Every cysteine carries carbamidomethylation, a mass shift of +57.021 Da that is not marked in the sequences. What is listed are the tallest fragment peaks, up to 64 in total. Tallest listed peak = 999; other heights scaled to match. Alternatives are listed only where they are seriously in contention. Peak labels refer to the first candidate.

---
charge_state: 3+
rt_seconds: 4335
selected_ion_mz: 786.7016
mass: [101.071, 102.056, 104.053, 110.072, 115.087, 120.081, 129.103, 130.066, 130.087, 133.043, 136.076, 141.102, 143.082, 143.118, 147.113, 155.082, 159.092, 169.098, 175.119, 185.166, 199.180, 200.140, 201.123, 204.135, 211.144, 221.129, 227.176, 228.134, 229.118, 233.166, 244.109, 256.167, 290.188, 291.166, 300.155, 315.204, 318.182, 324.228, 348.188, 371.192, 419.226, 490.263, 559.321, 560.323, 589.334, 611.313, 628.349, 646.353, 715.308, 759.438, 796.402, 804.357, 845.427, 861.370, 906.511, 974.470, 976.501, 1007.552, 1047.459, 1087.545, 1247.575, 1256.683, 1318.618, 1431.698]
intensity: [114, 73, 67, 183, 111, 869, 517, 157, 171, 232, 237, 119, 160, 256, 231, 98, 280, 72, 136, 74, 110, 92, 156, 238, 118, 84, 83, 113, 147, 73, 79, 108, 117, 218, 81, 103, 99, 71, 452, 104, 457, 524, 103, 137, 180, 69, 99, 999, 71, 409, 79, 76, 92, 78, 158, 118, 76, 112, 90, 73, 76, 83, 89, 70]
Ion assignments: y(2) 204.14, y(3) 291.17, y(4) 348.19, y(5) 419.23, y(6) 490.26, y(7) 589.33, y(8) 646.35, y(9) 759.44, y(10) 906.51, y(11) 1007.55, b(2) 143.08, b(3) 256.17, b(4) 371.19, b(8) 804.36, b(10) 1047.46, b(7)-H2O 715.31, a(2) 115.09, int(LD-CO) 201.12, int(GVA) 228.13, int(LD) 229.12, int(GW) 244.11, int(ALD) 300.16, int(FIG) 318.18, immonium F 120.08, immonium C(cam) 133.04, immonium W 159.09
Suggested sequence: AALDCTTAGWGSCTFIGVAAGSKG
Probability: 99%
PTMs: only the fixed ones
Calculated monoisotopic mass: 2357.0780 Da
Precursor error: +2.1 ppm
Intensity explained: 59%
Protein match: All-trans-retinol dehydrogenase [NAD(+)] ADH4 (ADH4, P08319)
Residues: 283-306
Protein's organism: Homo sapiens
Precursor neutral mass: 2357.083 Da
Order not fixed by the main ion series: C5-A8, G9-W10, G11-C13, K23-G24

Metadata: The biological source of the sample is Homo sapiens. Experimental condition: material: liver tissue; method: LC-MS/MS, Q Exactive HF. Acquired with HCD fragmentation.